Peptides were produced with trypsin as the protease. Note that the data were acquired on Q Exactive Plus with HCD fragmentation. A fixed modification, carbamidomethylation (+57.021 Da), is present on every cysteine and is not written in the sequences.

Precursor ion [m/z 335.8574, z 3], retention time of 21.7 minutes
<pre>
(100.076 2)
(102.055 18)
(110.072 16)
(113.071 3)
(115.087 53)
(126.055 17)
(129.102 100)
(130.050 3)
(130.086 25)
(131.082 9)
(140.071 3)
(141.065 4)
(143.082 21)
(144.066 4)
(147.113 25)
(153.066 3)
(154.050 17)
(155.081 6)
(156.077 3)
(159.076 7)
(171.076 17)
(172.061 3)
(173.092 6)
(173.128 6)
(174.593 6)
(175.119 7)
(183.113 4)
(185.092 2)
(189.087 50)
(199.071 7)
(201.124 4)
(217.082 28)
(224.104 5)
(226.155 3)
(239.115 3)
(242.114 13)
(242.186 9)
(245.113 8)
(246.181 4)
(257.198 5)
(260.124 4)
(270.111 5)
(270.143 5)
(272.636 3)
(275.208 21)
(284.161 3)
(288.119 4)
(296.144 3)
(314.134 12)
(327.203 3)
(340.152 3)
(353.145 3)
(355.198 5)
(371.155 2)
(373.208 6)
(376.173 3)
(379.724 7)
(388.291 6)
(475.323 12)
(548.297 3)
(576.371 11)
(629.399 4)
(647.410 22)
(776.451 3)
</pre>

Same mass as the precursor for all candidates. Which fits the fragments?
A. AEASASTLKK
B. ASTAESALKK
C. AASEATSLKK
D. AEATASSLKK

It's C: AASEATSLKK. b and y ions that find a matching peak: 5 for A, 5 for B, 8 for C and 4 for D.

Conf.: 0.99
Identified fragments: {"147.113": "y1 +K", "275.208": "y2 +K", "388.291": "y3 +L", "475.323": "y4 +S", "576.371": "y5 +T", "647.410": "y6 +A", "776.451": "y7 +E", "143.082": "b2 +AA", "129.102": "y1-H2O", "130.086": "y1-NH3", "257.198": "y2-H2O", "629.399": "y6-H2O", "379.724": "y7-H2O++", "115.087": "a2", "242.114": "internal ATS-H2O", "260.124": "internal ATS", "270.111": "internal ASE-H2O", "288.119": "internal ASE", "373.208": "internal ATSL", "102.055": "Imm-E"}